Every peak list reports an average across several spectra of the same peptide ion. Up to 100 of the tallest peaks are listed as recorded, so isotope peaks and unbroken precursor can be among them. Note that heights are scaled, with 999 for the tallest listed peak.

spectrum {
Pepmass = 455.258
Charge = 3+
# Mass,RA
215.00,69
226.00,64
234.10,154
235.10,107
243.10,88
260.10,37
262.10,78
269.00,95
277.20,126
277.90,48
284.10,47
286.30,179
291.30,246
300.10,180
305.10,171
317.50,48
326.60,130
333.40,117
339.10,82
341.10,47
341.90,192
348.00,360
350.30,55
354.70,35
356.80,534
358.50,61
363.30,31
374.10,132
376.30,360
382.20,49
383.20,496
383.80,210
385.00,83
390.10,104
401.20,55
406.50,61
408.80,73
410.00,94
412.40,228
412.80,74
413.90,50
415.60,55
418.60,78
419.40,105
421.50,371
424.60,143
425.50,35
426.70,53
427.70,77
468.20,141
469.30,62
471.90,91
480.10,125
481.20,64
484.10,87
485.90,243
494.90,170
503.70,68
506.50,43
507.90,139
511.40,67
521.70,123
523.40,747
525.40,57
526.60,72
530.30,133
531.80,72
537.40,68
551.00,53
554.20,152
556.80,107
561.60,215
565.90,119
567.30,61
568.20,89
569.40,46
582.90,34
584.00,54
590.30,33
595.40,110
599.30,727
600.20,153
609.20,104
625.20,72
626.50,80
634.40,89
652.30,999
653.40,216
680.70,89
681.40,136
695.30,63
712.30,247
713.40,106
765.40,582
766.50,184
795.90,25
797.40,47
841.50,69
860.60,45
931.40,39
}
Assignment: KQQTLLEFAASK
Confidence in the match: 99%
Mods: none | Taxon: Schizosaccharomyces pombe | Residues whose order the peaks leave open: K1-Q2, Q3-L5, S11-K12
Labelled peaks:
  234.10 y2
  305.10 y3
  376.30 y4
  523.40 y5
  652.30 y6
  326.60 y6^2
  765.40 y7
  383.20 y7^2
  554.20 y10^2
  599.30 b5
  300.10 b5^2
  712.30 b6
  356.80 b6^2
  841.50 b7
  421.50 b7^2
  494.90 b8^2
  530.30 b9^2
  565.90 b10^2
  468.20 b4-H2O
  485.90 b8-H2O^2
  556.80 b10-H2O^2
  609.20 b11^2 or y11-H2O^2
  600.20 b5 isotope
  653.40 y6 isotope
  713.40 b6 isotope
  766.50 y7 isotope

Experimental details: The sample was taken from Schizosaccharomyces pombe. Frag. method: CID. Fragment masses are of low resolution, good to about 0.5 m/z.